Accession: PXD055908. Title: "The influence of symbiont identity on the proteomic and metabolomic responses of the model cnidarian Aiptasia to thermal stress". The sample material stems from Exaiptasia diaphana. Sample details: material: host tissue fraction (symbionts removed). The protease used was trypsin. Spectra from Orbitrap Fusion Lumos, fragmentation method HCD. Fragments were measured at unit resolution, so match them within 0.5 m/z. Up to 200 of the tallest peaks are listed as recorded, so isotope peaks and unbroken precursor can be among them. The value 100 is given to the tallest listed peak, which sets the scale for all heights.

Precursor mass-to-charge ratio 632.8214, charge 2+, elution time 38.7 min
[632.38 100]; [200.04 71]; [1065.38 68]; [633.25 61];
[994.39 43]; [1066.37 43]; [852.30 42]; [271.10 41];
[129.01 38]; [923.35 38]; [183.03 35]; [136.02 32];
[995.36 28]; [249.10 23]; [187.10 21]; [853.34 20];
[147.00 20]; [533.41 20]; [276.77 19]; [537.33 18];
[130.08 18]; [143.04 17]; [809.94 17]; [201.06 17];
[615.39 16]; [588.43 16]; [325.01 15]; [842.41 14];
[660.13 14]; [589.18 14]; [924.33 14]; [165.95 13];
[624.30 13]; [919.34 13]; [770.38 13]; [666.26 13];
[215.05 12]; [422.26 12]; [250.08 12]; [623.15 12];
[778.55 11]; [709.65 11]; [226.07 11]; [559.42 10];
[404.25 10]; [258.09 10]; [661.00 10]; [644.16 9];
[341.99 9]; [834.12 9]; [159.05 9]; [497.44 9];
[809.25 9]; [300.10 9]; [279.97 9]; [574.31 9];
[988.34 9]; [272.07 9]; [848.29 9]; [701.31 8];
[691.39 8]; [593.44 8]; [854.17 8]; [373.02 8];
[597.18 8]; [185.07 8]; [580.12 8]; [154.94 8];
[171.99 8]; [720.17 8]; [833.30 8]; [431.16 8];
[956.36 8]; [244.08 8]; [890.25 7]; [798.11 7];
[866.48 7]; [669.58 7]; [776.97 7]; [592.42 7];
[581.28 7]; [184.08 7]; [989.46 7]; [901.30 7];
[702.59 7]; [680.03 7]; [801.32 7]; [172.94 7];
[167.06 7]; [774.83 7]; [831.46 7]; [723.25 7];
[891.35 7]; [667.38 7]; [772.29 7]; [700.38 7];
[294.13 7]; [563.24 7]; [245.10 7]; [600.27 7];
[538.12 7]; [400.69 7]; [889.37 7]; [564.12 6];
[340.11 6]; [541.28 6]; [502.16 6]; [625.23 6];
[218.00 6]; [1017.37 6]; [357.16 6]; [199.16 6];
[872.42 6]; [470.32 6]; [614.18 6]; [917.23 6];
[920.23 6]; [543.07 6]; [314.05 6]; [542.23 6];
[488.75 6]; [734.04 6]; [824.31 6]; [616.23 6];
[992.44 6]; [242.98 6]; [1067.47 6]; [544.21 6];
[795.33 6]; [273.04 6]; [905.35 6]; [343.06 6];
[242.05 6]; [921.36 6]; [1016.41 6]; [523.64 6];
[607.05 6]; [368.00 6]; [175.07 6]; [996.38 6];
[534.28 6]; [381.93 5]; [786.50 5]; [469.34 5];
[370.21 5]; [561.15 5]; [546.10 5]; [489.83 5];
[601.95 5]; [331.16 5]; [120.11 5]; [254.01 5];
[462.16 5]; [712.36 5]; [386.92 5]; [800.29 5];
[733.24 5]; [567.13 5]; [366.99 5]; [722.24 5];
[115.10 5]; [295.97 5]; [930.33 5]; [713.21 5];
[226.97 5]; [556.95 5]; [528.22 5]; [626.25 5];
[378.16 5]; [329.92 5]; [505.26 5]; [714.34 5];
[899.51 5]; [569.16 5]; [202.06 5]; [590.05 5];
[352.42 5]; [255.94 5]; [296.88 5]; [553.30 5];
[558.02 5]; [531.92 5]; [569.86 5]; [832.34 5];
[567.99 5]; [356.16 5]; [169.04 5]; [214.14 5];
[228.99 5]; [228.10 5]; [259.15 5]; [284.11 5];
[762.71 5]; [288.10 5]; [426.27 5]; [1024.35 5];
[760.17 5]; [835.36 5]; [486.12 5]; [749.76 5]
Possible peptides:
  AQAAAWEDKFK (firm, 99%)
Modifications: none
Backbone bonds with an ion: 8 of 10
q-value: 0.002
Neutral mass: 1263.628 Da
Order taken from the database: A1-Q2, E7-D8
Ion assignments: imm. F (120.11), y1-H2O (129.01), y1 (147.00), imm. W (159.05), a2 (171.99), b2-NH3 (183.03), b2 (200.04), a3 (242.98), b3-NH3 (254.01), b3 (271.10), y2 (294.13), a4 (314.05), b4-NH3 (325.01), b4 (341.99), y3 (422.26), y5 (666.26), y5 isotope (667.38), y6 (852.30), y6 isotope (853.34), y7 (923.35), y7 isotope (924.33), y8 (994.39), y8 isotope (995.36), y9 (1065.38), y9 isotope (1066.37)